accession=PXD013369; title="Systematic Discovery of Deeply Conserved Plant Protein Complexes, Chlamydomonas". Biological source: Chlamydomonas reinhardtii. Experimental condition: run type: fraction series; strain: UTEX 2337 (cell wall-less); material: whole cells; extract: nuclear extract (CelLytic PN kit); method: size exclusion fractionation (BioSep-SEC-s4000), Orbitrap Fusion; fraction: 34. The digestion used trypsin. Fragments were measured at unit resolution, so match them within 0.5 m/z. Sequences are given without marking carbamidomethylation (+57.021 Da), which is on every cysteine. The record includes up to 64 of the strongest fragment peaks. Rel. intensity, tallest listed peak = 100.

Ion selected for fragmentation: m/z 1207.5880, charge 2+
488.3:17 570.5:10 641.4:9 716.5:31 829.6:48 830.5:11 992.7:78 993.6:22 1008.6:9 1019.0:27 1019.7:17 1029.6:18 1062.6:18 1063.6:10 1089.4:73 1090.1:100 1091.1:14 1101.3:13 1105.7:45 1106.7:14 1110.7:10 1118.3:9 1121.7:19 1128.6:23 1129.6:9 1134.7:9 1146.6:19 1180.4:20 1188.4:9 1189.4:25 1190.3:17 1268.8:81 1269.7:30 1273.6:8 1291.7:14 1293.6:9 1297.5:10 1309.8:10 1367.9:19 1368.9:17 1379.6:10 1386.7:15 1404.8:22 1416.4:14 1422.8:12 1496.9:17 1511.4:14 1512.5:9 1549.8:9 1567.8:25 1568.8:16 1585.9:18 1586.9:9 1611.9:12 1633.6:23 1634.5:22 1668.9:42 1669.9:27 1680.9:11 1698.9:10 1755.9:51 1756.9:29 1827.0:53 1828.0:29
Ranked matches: {"ATGTGSIASGDEVYLYINNPMLK": "99%"}
PTMs: none
Molecular formula: C106H168N26O36S
Error: -9.1 ppm
Source protein: Uncharacterized protein (CHLRE_09g406600v5, A8J7S1)
Residues: 90-112
Taxon: Chlamydomonas reinhardtii
Order not shown by the fragments: A1-T2, G3-I7, P20-K23
Explained peaks: y10 (1268.8); y8 (992.7); y16 (1827.0); y15 (1755.9); y7 (829.6); y9 (1105.7); y14 (1668.9); y6 (716.5); y10 13C (1269.7); y15 13C (1756.9); y16 13C (1828.0); y14 13C (1669.9); b16-H2O (1567.8); b13-H2O (1128.6); y8 13C (993.6); b15-H2O (1404.8); b13 (1146.6); y21^2 (1121.7); y11 (1367.9); b12-H2O (1029.6); b16 (1585.9); y4 (488.3); y12 (1496.9); y11 13C (1368.9); b16-H2O 13C (1568.8); y9 13C (1106.7); b14-H2O (1291.7); b15 (1422.8); y13 (1611.9); b17-H2O (1680.9); y7 13C (830.5); b14 (1309.8); b17 (1698.9); b7-H2O (570.5); b16 13C (1586.9); b13-H2O 13C (1129.6); b8-H2O (641.4)